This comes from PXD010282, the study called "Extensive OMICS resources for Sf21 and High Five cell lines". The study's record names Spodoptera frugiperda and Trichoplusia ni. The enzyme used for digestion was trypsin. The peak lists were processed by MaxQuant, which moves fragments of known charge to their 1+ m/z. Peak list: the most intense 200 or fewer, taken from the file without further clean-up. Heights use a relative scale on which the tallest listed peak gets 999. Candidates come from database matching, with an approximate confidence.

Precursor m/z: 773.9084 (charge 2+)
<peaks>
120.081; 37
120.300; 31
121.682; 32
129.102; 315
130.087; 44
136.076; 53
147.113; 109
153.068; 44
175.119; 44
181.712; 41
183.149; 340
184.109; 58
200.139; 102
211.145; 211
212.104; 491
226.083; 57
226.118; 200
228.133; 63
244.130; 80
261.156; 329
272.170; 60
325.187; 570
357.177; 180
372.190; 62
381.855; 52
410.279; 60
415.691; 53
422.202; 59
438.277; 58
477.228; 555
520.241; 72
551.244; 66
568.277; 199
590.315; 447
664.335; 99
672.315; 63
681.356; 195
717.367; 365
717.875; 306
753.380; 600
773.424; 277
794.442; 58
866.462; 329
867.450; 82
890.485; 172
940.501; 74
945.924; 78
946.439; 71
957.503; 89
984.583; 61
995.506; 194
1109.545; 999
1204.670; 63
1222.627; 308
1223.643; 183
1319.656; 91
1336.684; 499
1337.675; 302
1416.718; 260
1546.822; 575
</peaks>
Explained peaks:
147.113: y_1
261.156: y_2
477.228: y_4
590.315: y_5
753.380: y_6
866.462: y_7
995.506: y_8
1109.545: y_9
1222.627: y_10
1336.684: y_11
717.367: y_12 2+
211.145: b_2
325.187: b_3
681.356: b_6
794.442: b_7
957.503: b_8
129.102: y_1-H2O
130.087: y_1-NH3
244.130: y_2-NH3
372.190: y_3-H2O
1319.656: y_11-NH3
664.335: b_6-NH3
183.149: a_2
1546.822: p
184.109: internal PN-CO
200.139: internal NL-CO
212.104: internal PN
228.133: internal NL
357.177: internal LNE
520.241: internal NELY
568.277: internal PNLNE
136.076: imm. Y
717.875: y_12 2+ 13C
Best candidate: LPNLNELYLSENK - very strong, 99%
Formula: C69H111N17O23 | Monoisotopic mass: 1545.8039 Da | Error: -1.1 ppm | Bonds covered: 11 of 12 | Protein match: Toll-like receptor 6 (LOC113498319, A0A7E5W1D5) | Species: Trichoplusia ni | Neutral mass: 1545.802 Da | Residues the ladder does not order: S10-E11